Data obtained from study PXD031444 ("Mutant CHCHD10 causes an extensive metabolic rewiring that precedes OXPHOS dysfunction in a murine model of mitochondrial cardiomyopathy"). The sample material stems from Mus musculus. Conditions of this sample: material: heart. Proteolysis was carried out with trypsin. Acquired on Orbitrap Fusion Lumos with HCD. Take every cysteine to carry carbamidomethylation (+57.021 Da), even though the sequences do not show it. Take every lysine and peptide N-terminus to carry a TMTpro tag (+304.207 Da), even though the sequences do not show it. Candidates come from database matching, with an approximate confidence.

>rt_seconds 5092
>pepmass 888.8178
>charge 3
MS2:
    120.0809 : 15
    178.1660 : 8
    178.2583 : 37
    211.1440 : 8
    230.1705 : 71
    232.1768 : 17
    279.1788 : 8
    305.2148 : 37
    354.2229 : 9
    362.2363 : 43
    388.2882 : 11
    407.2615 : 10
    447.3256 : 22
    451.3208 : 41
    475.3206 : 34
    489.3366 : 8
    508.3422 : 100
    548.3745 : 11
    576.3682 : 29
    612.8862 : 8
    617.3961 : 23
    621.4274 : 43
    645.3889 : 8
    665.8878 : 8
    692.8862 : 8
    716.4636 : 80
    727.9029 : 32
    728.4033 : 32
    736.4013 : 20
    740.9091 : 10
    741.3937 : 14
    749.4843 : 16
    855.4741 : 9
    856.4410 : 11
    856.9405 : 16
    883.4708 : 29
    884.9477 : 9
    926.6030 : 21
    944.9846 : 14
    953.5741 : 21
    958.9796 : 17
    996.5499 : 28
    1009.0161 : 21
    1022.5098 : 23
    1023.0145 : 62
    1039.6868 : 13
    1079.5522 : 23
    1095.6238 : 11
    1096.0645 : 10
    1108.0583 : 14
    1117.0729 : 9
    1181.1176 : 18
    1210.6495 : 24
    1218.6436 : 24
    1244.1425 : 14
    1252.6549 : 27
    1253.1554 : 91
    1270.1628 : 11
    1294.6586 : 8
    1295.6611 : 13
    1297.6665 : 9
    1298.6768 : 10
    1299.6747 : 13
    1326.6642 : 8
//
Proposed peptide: GITCFLVDRDTEGFQIGK (99%)
PTMs: only the fixed ones; Explained intensity: 46%; Bond coverage: 15 of 17; Source protein: Short/branched chain specific acyl-CoA dehydrogenase, mitochondrial (Acadsb, Q9DBL1); Organism: Mus musculus; Residues whose order the peaks leave open: R9-D10, T11-E12
Matched peaks:
| m/z | ion |
|---|---|
| 120.0809 | imm F |
| 305.2148 | whole tag |
| 362.2363 | b1 |
| 447.3256 | a2 |
| 451.3208 | y1 |
| 475.3206 | b2 |
| 508.3422 | y2 |
| 548.3745 | a3 |
| 576.3682 | b3 |
| 621.4274 | y3 |
| 727.9029 | y10++ |
| 728.4033 | y10++ isotope |
| 736.4013 | b4 |
| 741.3937 | b10++ |
| 749.4843 | y4 |
| 855.4741 | a5 |
| 856.4410 | b12++ |
| 856.9405 | b12++ isotope |
| 883.4708 | b5 |
| 884.9477 | b13++ |
| 953.5741 | y6 |
| 996.5499 | b6 |
| 1022.5098 | b15++ |
| 1095.6238 | b7 |
| 1210.6495 | b8 |